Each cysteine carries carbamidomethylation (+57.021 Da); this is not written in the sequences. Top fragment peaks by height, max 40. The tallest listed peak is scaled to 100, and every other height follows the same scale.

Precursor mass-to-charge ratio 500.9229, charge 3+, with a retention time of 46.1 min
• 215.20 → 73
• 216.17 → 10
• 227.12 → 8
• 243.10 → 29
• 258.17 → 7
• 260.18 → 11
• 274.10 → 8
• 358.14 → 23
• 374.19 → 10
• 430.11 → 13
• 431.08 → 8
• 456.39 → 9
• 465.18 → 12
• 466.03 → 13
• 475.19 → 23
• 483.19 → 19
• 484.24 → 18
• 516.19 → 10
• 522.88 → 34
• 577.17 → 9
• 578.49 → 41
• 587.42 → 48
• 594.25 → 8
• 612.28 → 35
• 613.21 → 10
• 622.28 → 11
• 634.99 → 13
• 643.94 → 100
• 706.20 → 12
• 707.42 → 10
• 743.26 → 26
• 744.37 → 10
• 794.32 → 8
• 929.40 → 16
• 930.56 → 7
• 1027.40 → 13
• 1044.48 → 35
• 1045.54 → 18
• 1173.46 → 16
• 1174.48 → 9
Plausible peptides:
  TIIEDWMHTNLK - 0.99
Modified residues: none | Molecular formula: C67H105N17O20S | Bonds covered: 9 of 11 | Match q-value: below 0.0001 | Protein's organism: Bacillus subtilis | Order not shown by the fragments: T1-I2, L11-K12
Interpreted peaks: b2 215.20, y2-NH3 243.10, y2 260.18, y3 374.19, y7-H2O++ 456.39, y7++ 465.18, y4 475.19, y8++ 522.88, y9++ 587.42, y5-H2O 594.25, y5 612.28, y5 isotope 613.21, y10-H2O++ 634.99, y10++ 643.94, y6 743.26, y6 isotope 744.37, y7 929.40, y7 isotope 930.56, y8-NH3 1027.40, y8 1044.48, y8 isotope 1045.54, y9 1173.46, y9 isotope 1174.48

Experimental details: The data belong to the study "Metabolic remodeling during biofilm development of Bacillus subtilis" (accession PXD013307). Origin (species): Bacillus subtilis subsp. subtilis NCIB 3610 = ATCC 6051 = DSM 10. Sample conditions: strain: NCIB 3610; material: pellicle biofilm cells; time: 28 h. The digest was prepared with trypsin. Fragmentation was done with HCD. Fragment m/z values are accurate only to about 0.5.